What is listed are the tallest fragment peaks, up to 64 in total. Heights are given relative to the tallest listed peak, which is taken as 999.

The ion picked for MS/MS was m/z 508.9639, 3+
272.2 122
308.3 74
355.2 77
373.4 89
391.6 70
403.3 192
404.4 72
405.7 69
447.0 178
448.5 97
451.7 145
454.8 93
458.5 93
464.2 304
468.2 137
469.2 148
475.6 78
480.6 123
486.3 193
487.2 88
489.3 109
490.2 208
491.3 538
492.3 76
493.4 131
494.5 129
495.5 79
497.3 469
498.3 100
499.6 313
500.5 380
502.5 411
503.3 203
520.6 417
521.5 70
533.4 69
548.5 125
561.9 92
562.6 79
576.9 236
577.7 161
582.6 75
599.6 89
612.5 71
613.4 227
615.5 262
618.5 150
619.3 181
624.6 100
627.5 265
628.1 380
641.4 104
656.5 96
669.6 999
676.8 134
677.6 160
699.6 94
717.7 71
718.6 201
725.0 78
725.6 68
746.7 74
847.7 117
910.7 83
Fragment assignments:
403.3 y(3) +NNR
502.5 y(4) +V
615.5 y(5) +I
308.3 y(5)++
464.2 y(8)++ +PTL
520.6 y(9)++ +L
576.9 y(10)++ +I
627.5 y(11)++ +T
272.2 b(3) +GDV
373.4 b(4) +T
486.3 b(5) +I
599.6 b(6) +L
910.7 b(9) +PTL
561.9 b(11)++ +IV
725.6 y(13)-H2O++
355.2 b(4)-H2O
447.0 b(9)-H2O++
404.4 y(3) isotope
Top hit: GDVTILPTLIVNNR 0.99
Formula: C67H117N19O21 | Calculated monoisotopic mass: 1523.8671 Da | Precursor error: +1.8 ppm | Share of listed intensity explained: 30% | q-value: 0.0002 | Observed mass: 1523.870 Da | Stretches of unproven order: G1-V3, P7-L9, N12-R14

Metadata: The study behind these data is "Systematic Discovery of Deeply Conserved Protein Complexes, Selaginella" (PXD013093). The sample material stems from Selaginella moellendorffii. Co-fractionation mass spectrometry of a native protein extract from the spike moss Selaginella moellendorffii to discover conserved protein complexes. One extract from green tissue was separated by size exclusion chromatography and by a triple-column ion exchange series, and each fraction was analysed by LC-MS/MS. Experimental condition: run type: fraction series; material: green tissue; extract: native protein extract, size exclusion chromatography; fraction: SEC fraction 04. Proteins were cut into peptides with trypsin. The mass spectrometer was Orbitrap Fusion Lumos. The fragment scans are low resolution (about ±0.5 m/z).